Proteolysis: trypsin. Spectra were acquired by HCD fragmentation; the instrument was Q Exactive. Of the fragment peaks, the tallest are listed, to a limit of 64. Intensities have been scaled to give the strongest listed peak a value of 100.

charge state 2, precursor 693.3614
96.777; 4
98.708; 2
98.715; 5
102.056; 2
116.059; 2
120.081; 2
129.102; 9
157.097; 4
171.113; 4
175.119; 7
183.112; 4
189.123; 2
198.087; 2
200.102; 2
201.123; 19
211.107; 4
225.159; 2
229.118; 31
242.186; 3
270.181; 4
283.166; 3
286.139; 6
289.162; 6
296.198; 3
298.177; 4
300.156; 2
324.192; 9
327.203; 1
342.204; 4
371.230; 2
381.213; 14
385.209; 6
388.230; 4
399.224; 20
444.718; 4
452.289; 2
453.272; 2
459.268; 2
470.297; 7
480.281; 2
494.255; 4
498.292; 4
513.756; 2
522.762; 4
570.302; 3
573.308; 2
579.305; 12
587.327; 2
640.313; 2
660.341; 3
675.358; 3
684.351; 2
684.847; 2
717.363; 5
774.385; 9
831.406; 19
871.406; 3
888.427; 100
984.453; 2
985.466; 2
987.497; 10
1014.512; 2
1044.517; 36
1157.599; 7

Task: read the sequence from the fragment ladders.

For precursor m/z 693.3614 and charge 2+: neutral mass 1384.708 Da.

y series, C-terminal end first, starting from the mass of water plus a proton (19.018):
y1 175.119: +156.101 = R
y2 289.162: +114.043 = N
y3 388.230: +99.068 = V
y4 459.268: +71.038 = A
y5 573.308: +114.040 = N
y6 660.341: +87.033 = S
y7 717.363: +57.022 = G
y8 774.385: +57.022 = G
y9 831.406: +57.021 = G
y10 888.427: +57.021 = G
y11 987.497: +99.070 = V
y12 1044.517: +57.020 = G
y13 1157.599: +113.082 = L/I
From the last y ion up to MH+: 228.12 = a gap that fits D + L/I, or E + V (order open)

b series, N-terminal residue first, counted from a proton (1.007):
b2 229.118: +228.111 = a gap that fits D + L/I, or E + V, or M + P (order open)
b3 342.204: +113.086 = L/I
b4 399.224: +57.020 = G
b5 498.292: +99.068 = V

Putting the steps together: <228.111>LGVGGGGSNAVNR. This is not a full sequence. I and L are not distinguished.

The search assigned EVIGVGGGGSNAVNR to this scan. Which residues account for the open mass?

EV weighs 228.111, for the gap of 228.111.
The whole peptide comes to 1384.706 Da, against 1384.708 measured.

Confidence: 99%
Labelled peaks:
175.119	y1
289.162	y2
388.230	y3
459.268	y4
573.308	y5
660.341	y6
717.363	y7
774.385	y8
831.406	y9
888.427	y10
444.718	y10^2
987.497	y11
494.255	y11^2
1044.517	y12
522.762	y12^2
1157.599	y13
579.305	y13^2
229.118	b2
342.204	b3
399.224	b4
498.292	b5
871.406	y10-NH3
513.756	y12-H2O^2
570.302	y13-H2O^2
211.107	b2-H2O
324.192	b3-H2O
381.213	b4-H2O
480.281	b5-H2O
102.056	a1
201.123	a2
371.230	a4
470.297	a5
684.351	prec-H2O^2
684.847	prec-NH3^2
129.102	GV-CO internal
157.097	GV internal
171.113	IG internal
270.181	VIG internal
327.203	IGVG internal